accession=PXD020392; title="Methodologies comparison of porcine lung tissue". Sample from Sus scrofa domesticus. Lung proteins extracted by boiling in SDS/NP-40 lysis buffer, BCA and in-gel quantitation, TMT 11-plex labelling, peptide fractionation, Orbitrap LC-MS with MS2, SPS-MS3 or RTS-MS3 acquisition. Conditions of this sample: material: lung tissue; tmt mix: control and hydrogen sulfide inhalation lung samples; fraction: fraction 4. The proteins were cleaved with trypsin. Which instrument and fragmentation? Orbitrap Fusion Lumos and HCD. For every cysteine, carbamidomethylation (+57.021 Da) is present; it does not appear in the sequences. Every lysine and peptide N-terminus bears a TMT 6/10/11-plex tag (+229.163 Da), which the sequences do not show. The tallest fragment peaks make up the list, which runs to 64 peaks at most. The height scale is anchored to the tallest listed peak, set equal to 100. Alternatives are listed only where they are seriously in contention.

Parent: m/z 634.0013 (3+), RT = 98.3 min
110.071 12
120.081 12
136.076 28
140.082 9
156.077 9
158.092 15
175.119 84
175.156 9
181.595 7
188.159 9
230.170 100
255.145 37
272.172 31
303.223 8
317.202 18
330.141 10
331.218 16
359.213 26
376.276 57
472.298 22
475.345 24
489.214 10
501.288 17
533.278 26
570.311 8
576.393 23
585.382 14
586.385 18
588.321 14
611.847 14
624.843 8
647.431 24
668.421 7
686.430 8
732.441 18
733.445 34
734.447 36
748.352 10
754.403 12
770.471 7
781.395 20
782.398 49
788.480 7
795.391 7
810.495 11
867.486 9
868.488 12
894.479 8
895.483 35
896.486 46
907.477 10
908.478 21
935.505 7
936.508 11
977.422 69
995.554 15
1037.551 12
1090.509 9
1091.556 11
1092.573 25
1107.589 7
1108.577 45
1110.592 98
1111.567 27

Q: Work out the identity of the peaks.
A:
136.076	Imm-Y
230.170	whole tag
317.202	b1
376.276	y1
475.345	y2
501.288	b3
570.311	b4-H2O
576.393	y3
588.321	b4
647.431	y4
748.352	b5
810.495	y5
977.422	b7
1090.509	b8

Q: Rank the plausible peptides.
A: SPSSCNDLYATVK - 99%
Probable co-eluting peptide: TSDTFLVPR (2+, m/z 632.86): y1 175.119, y2 272.172, b3 533.278, y6 732.441, b5 781.395, b6 894.479